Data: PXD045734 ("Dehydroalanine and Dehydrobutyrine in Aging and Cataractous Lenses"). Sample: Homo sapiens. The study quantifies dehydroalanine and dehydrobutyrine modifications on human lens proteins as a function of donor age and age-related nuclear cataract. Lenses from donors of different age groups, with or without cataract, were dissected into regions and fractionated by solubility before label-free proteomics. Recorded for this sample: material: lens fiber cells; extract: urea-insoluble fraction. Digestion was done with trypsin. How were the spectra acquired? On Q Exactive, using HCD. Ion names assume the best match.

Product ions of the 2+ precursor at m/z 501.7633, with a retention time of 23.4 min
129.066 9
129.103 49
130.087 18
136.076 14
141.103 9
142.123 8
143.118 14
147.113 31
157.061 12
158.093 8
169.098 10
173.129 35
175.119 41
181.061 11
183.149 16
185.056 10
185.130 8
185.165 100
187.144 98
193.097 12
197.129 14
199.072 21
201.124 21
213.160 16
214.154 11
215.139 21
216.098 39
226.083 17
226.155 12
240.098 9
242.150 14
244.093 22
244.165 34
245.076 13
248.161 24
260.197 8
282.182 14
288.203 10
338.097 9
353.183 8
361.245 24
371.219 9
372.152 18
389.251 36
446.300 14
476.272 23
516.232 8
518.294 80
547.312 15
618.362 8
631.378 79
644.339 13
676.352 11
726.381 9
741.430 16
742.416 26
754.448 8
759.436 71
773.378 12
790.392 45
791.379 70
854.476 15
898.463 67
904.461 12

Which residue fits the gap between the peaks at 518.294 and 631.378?
Observed difference: 113.084. Matching residue: leucine or isoleucine (L/I). Residue mass: 113.084.

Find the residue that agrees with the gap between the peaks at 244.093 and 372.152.
Delta = 128.059; match: glutamine (Q) (residue mass 128.059).

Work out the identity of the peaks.
ion	m/z
y1 +R	175.12
y2 +L	288.20
y3 +T	389.25
y4 +E	518.29
y5 +I	631.38
y6 +Q	759.44
b2 +NE	244.09
b3 +Q	372.15
y1-NH3	158.09
y6-H2O	741.43
y6-NH3	742.42
y6-H2O^2	371.22
b2-H2O	226.08
a2	216.10

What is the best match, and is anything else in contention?
NEQIETLR
Confidence: confident
Next best: none

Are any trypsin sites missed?
Zero.